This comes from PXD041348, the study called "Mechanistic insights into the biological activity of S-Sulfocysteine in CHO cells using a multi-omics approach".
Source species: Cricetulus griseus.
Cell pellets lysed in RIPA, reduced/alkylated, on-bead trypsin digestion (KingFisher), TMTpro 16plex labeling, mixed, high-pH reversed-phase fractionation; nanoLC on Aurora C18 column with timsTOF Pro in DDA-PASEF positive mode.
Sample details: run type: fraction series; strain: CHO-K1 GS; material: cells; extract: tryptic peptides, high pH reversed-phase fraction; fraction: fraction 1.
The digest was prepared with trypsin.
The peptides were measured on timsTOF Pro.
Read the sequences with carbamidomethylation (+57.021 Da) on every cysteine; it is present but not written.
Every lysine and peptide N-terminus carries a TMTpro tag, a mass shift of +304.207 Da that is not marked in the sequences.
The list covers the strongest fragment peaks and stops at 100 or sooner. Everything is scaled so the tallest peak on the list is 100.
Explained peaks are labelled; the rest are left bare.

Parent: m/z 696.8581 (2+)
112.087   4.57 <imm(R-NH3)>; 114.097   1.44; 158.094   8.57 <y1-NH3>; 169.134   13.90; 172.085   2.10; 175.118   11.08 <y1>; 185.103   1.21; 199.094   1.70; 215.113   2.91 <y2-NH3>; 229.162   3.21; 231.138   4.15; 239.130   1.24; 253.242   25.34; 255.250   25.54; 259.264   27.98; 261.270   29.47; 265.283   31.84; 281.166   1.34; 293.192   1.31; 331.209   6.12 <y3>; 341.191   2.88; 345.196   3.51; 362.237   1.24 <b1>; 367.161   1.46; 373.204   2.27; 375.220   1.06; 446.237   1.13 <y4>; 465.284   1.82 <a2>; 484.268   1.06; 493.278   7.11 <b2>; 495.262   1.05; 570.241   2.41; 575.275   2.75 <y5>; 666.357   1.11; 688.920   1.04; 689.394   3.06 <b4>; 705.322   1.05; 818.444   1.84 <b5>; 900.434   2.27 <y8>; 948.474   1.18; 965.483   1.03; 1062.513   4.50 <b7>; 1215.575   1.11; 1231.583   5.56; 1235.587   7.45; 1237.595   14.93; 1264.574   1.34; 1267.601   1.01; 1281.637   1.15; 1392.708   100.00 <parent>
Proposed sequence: GMPVEEDVGR - 0.90
Formula: C52[13C]7H98N14[15N]2O20S | Error: -1.7 ppm | Share of listed intensity explained: 41% | Bonds covered: 7 of 9 | Neutral mass: 1391.702 Da | Residues the ladder does not order: P3-V4, V8-G9